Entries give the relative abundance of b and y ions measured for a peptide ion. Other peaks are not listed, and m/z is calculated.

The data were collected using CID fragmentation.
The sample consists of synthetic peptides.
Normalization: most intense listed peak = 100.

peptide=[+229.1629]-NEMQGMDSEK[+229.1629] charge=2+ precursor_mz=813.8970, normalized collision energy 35
344.213 13 b1
376.276 40 y1
473.256 25 b2
505.318 9 y2
592.350 100 y3
604.296 17 b3
707.377 11 y4
732.355 28 b4
789.376 13 b5
838.418 6 y5
895.439 28 y6
920.417 9 b6
1023.498 6 y7
1035.444 96 b7
1122.476 4 b8
1154.538 28 y8
1251.518 23 b9
1283.581 6 y9